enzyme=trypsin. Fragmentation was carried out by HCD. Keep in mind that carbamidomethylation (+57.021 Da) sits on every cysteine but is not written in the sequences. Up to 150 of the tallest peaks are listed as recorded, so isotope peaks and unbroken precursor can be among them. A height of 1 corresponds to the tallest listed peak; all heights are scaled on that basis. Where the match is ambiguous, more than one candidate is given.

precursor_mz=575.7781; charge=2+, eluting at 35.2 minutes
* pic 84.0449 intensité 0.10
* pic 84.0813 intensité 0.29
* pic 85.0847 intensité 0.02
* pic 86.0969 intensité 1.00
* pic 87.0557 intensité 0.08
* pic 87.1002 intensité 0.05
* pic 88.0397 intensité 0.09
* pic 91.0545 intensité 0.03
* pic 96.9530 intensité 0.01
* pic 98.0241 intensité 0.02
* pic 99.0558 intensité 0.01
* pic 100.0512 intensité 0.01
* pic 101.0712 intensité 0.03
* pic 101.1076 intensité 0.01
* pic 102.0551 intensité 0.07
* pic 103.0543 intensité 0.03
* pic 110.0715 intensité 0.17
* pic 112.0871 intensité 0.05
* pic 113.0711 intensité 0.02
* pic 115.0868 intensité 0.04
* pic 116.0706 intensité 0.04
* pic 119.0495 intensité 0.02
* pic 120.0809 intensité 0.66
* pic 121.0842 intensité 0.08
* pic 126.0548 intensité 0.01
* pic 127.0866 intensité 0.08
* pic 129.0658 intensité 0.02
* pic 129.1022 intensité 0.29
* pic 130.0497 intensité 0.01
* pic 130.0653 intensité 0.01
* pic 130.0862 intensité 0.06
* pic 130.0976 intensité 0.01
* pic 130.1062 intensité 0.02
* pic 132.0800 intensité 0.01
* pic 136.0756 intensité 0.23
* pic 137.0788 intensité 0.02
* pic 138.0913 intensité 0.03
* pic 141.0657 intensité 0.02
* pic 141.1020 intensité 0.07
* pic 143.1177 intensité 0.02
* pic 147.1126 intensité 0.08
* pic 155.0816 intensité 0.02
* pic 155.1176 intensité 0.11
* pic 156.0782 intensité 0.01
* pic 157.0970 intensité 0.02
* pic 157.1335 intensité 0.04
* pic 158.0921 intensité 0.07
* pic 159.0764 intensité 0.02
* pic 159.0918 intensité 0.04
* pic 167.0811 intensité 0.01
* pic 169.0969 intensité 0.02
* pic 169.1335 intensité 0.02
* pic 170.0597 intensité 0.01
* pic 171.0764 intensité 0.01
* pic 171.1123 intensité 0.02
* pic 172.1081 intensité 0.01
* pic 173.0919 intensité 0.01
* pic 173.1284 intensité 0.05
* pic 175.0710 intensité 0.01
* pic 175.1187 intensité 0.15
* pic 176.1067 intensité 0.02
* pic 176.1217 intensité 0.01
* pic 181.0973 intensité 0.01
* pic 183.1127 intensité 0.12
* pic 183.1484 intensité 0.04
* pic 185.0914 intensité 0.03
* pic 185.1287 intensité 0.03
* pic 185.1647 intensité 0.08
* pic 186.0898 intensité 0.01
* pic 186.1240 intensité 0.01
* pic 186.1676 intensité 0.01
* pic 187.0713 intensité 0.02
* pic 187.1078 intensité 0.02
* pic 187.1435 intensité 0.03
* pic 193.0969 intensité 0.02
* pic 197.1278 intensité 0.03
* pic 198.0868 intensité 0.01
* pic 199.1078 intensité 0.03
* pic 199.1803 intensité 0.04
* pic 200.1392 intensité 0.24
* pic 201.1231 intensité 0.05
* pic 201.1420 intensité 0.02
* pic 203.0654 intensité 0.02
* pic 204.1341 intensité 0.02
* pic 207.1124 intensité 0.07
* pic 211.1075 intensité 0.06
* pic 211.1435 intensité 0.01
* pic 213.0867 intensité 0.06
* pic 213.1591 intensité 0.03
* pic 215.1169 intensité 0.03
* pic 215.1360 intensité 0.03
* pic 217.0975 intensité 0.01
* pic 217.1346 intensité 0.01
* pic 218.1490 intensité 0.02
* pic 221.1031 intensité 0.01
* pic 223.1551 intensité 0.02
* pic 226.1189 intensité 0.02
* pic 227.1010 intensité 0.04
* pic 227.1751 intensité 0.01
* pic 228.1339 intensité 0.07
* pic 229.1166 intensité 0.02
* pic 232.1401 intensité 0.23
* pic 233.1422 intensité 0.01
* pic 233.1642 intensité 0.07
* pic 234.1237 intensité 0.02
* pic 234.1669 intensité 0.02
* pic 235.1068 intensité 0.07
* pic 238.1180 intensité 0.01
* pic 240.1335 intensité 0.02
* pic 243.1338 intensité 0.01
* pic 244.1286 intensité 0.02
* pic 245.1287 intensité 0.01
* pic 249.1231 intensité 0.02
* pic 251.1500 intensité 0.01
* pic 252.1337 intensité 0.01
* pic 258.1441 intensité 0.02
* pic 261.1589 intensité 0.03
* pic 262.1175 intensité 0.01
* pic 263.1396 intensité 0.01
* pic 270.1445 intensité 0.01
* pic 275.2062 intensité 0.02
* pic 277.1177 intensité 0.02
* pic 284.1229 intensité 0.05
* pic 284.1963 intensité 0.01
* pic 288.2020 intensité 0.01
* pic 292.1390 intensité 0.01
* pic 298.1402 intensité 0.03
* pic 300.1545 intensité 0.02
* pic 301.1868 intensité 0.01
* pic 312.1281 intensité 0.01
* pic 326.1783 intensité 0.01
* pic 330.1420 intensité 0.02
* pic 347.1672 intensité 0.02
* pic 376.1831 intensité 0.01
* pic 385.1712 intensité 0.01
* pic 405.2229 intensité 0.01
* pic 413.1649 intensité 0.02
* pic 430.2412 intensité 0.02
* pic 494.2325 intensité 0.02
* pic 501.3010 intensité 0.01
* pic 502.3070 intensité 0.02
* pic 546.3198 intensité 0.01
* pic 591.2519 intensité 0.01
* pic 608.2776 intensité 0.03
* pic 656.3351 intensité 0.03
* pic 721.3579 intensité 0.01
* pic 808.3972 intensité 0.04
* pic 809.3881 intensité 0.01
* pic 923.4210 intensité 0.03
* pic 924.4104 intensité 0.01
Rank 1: NLDSLNFDGR
P(correct): 99%
Mods: none | Calculated monoisotopic mass: 1149.5415 Da | Precursor mass error: +0.2 ppm | Explained intensity: 47% | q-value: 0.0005
Fragment annotation:
L/I immonium: 86.0969
a1: 87.0557
L/I immonium iso1: 87.1002
D immonium: 88.0397
R-NH3 immonium: 112.0871
F immonium: 120.0809
F immonium iso1: 121.0842
y1-NH3: 158.0921
internal SL-CO: 173.1284
internal DS-CO: 175.0710
y1: 175.1187
y1 iso1: 176.1217
internal SL-H2O: 183.1127
a2: 200.1392
internal SL: 201.1231
a2 iso1: 201.1420
internal DS: 203.0654
b2-NH3: 211.1075
b2: 228.1339
internal LD: 229.1166
y2: 232.1401
y2 iso1: 233.1422
internal NF-CO: 234.1237
internal NF: 262.1175
y3-NH3: 330.1420
y3: 347.1672
b4-NH3: 413.1649
y4: 494.2325
y5-NH3: 591.2519
y5: 608.2776
y6: 721.3579
y7: 808.3972
y8: 923.4210